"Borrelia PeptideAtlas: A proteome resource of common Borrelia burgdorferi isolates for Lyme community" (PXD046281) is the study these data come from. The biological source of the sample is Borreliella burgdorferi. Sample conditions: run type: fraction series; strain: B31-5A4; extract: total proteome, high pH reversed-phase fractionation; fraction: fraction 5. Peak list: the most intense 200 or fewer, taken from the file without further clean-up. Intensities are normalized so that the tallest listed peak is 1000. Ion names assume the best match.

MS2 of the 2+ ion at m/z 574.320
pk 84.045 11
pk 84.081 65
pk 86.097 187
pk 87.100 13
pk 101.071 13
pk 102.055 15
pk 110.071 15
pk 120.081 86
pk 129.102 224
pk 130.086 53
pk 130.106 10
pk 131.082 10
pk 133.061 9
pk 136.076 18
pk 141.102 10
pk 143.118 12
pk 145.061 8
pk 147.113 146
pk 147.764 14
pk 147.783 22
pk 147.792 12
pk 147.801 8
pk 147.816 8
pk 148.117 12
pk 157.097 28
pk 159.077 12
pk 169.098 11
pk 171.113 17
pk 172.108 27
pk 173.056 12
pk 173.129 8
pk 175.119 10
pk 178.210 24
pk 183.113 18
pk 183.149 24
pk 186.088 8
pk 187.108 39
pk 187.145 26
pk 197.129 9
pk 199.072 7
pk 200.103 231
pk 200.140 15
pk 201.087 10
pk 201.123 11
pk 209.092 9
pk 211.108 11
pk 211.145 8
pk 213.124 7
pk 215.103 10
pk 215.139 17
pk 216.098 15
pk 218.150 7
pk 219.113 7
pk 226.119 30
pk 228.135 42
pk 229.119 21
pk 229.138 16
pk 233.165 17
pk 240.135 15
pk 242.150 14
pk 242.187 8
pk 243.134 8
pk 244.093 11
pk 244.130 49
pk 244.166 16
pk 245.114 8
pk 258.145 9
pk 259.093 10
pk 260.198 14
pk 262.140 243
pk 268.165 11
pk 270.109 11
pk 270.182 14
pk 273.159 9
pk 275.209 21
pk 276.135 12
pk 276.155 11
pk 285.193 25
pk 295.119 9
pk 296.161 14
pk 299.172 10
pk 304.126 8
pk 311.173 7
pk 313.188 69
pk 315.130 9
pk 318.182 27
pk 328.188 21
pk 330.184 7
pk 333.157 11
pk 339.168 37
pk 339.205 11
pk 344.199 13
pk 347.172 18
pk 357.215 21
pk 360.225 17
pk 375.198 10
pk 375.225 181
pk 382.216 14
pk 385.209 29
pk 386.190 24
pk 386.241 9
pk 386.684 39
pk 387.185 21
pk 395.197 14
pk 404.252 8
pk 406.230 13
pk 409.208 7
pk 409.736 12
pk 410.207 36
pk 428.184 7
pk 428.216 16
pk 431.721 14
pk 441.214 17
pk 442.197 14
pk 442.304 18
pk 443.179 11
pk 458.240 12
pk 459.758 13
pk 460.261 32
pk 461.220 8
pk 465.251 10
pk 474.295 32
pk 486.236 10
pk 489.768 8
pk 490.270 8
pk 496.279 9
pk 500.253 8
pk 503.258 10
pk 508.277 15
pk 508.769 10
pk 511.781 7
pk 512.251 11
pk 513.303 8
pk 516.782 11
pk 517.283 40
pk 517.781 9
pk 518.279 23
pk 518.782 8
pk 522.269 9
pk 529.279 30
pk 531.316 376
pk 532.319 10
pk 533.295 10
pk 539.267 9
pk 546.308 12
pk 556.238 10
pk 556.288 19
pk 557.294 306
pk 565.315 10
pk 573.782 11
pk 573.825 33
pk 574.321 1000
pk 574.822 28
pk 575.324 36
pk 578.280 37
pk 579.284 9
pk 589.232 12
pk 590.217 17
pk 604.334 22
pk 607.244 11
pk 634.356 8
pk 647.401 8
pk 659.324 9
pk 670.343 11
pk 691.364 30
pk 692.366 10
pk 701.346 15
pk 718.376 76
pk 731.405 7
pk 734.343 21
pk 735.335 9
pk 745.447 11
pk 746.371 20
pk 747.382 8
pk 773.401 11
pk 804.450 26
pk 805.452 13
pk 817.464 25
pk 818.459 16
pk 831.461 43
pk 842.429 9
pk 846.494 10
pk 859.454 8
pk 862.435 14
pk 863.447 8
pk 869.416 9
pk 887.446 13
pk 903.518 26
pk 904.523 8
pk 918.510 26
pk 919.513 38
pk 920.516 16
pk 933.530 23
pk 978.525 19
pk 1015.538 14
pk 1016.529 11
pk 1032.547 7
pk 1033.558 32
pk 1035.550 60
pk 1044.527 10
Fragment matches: {"84.08": "Imm-K-NH3", "86.10": "Imm-L/I", "87.10": "Imm-L/I M+1", "129.10": "y1-H2O", "130.09": "y1-NH3", "130.11": "y1-H2O M+1", "147.11": "y1", "201.12": "a2", "211.11": "b2-H2O", "229.12": "b2", "244.13": "y2-H2O", "245.11": "y2-NH3", "262.14": "y2", "328.19": "internal VID", "344.20": "internal NTK", "357.22": "y3-H2O", "375.23": "y3", "442.30": "internal KTVI", "474.30": "y4", "565.32": "p-NH3++", "573.83": "p++", "574.32": "p++ M+1", "574.82": "p++ M+2", "575.32": "p++ M+3"}
Peptide: DINTKTVIDK via the M+1 peak
Posterior probability: 50%
Other contenders: DIN(+0.98)TKTVIDK [40%]
Deamidation and a 13C precursor both add about 1 Da.
Measured neutral mass: 1146.625 Da (M+1 peak)